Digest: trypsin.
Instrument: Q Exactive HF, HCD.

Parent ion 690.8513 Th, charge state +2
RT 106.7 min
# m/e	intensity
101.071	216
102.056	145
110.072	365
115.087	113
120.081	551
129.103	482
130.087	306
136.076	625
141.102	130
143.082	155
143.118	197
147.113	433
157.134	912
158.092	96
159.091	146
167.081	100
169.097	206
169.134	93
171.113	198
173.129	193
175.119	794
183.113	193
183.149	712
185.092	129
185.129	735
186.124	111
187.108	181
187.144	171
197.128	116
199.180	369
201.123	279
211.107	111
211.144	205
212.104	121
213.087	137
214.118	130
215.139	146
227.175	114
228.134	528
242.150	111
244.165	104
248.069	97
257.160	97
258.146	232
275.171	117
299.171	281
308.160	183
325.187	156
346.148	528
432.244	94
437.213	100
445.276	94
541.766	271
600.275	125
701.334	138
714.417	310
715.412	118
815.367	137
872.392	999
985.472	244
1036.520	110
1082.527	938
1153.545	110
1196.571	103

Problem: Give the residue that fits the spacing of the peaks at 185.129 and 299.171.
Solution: The gap comes to 114.042. The residue that fits is asparagine (N), residue mass 114.043.

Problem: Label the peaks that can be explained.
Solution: 175.119 [y(1) +R], 437.213 [y(3) +FD], 600.275 [y(4) +Y], 815.367 [y(6) +NT], 872.392 [y(7) +G], 985.472 [y(8) +I], 1082.527 [y(9) +P], 541.766 [y(9)++], 1196.571 [y(10) +N], 185.129 [b(2) +AL], 299.171 [b(3) +N], 158.092 [y(1)-NH3], 157.134 [a(2)], 143.118 [IG-CO internal], 171.113 [IG internal], 183.149 [PI-CO internal], 211.144 [PI internal], 212.104 [NP internal], 228.134 [LN internal], 325.187 [LNP internal], 120.081 [imm F], 136.076 [imm Y]

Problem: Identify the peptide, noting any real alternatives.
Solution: ALNPIGNTYFDR (very strong, 99%)

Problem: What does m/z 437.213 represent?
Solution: That's y(3) at m/z 437.213, in other words the last 3 residues (FDR), charge 1+.